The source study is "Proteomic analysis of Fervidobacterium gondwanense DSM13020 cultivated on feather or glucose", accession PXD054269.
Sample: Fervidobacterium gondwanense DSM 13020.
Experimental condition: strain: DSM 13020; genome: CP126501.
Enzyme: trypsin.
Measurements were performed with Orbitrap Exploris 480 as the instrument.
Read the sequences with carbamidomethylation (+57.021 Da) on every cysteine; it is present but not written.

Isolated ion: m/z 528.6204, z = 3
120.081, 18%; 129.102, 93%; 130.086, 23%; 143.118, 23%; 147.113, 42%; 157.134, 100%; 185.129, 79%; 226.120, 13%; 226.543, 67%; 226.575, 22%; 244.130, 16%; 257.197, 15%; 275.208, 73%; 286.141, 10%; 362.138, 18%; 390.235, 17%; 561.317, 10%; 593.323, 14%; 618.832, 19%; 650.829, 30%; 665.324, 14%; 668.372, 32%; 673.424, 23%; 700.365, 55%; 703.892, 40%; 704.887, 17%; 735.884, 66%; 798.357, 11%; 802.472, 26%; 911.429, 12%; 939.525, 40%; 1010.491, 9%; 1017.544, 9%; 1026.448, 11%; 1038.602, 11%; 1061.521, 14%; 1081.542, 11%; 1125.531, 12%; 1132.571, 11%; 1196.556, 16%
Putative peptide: IAVDM(ox)VHEGLIDKK - firm, 99%
Modified residues: oxidation on M5
Chemical formula: C69H118N18O22S
Precursor error: +0.3 ppm
Explained intensity: 74%
Cleavages seen: 12 of 13
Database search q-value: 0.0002
Source protein: Pyruvate, phosphate dikinase (SAMN02745226_00613, A0A1M7S7Q3)
Residues: 354-367
Taxon: Fervidobacterium gondwanense
Measured neutral mass: 1582.839 Da
Order not shown by the fragments: G9-L10
Peaks accounted for:
120.081, 18% ?; 129.102, 93% y1-H2O; 130.086, 23% y1-NH3; 143.118, 23% ?; 147.113, 42% y1; 157.134, 100% a2; 185.129, 79% b2; 226.120, 13% ?; 226.543, 67% ?; 226.575, 22% ?; 244.130, 16% int DK; 257.197, 15% y2-H2O; 275.208, 73% y2; 286.141, 10% int AVD; 362.138, 18% int VDM(ox); 390.235, 17% y3; 561.317, 10% y10-CH4SO^2; 593.323, 14% y10^2; 618.832, 19% y11-CH4SO^2; 650.829, 30% y11^2; 665.324, 14% ?; 668.372, 32% y12-CH4SO^2; 673.424, 23% y6; 700.365, 55% y12^2; 703.892, 40% ?; 704.887, 17% ?; 735.884, 66% y13^2; 798.357, 11% ?; 802.472, 26% y7; 911.429, 12% b8; 939.525, 40% y8; 1010.491, 9% ?; 1017.544, 9% b10-CH4SO; 1026.448, 11% ?; 1038.602, 11% y9; 1061.521, 14% ?; 1081.542, 11% b10; 1125.531, 12% ?; 1132.571, 11% ?; 1196.556, 16% ?